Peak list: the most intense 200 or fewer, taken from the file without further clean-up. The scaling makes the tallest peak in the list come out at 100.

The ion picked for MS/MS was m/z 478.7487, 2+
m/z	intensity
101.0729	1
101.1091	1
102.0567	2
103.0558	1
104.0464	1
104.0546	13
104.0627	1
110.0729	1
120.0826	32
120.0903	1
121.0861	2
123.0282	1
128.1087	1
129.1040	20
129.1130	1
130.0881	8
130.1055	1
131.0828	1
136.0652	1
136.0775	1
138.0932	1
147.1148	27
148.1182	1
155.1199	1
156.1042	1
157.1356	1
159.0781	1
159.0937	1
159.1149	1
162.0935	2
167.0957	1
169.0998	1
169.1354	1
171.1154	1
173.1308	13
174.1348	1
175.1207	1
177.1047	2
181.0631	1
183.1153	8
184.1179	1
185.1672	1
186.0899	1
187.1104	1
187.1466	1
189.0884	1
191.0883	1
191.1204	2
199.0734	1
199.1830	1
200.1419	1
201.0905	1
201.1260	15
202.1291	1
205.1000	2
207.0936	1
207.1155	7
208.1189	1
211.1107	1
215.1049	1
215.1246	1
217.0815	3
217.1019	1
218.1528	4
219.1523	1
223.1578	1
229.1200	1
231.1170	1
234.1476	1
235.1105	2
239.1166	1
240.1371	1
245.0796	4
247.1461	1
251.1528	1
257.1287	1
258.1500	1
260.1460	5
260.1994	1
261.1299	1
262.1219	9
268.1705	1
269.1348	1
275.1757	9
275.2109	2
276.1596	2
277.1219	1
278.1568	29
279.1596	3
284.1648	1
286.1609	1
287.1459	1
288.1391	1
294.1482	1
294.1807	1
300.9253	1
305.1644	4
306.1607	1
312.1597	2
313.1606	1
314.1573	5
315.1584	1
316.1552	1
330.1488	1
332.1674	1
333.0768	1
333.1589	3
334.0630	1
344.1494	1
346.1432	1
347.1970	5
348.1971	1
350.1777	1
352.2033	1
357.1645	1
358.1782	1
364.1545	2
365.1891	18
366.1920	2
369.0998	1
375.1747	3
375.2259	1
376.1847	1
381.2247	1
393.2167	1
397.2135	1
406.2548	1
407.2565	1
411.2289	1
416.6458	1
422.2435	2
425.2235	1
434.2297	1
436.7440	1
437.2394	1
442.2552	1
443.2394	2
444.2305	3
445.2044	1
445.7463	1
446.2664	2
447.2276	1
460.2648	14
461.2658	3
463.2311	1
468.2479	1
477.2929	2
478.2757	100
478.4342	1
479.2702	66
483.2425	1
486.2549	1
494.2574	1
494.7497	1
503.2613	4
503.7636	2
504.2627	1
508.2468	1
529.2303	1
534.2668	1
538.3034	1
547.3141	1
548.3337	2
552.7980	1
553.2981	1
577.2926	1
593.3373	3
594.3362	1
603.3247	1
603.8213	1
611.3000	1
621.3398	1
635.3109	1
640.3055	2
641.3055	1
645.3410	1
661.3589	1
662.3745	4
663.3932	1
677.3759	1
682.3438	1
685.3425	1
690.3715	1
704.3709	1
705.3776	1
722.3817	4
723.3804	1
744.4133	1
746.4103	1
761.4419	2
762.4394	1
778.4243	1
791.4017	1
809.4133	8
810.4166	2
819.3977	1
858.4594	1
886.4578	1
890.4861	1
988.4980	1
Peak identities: 101.1091 = Imm-K, 102.0567 = Imm-E, 120.0826 = Imm-F, 121.0861 = Imm-F iso1, 129.1040 = y1-H2O, 130.0881 = y1-NH3, 130.1055 = y1-H2O iso1, 147.1148 = y1, 148.1182 = y1 iso1, 207.1155 = a2, 208.1189 = a2 iso1, 215.1246 = y4-NH3++, 217.1019 = b2-H2O, 235.1105 = b2, 258.1500 = y2-H2O, 276.1596 = y2, 346.1432 = b3-H2O, 347.1970 = y3, 348.1971 = y3 iso1, 364.1545 = b3, 446.2664 = y4, 447.2276 = internal EFVA, 593.3373 = y5, 594.3362 = y5 iso1, 704.3709 = y6-H2O, 705.3776 = y6-H2O iso1, 722.3817 = y6, 723.3804 = y6 iso1, 791.4017 = y7-H2O, 809.4133 = y7, 810.4166 = y7 iso1
Best match: FSEFVAEK
Est. probability: 99%
Modifications: none; Molecular formula: C45H65N9O14; Theoretical neutral mass: 955.4651 Da; Error: +18.5 ppm; Matched intensity: 24%; Bond coverage: 7 of 7; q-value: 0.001; Precursor neutral mass: 955.483 Da; Order not shown by the fragments: none
Further peaks fit a co-eluting peptide: THLMQAIGNAYSK [z=3] - 234.1476 = y2, 239.1166 = b2, 352.2033 = b3, 397.2135 = y3, 468.2479 = y4, 483.2425 = b4, 682.3438 = b6

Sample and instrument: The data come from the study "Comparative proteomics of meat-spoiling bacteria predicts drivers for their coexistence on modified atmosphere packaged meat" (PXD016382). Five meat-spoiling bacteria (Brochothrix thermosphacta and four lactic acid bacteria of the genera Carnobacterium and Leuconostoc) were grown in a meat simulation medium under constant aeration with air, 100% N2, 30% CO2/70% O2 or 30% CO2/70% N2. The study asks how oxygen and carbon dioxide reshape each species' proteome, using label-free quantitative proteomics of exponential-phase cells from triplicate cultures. Recorded for this sample: material: bacterial cells; medium: meat simulation medium; time: exponential growth phase. Peptides were generated by digestion with trypsin. These are HCD spectra acquired on Q Exactive HF-X.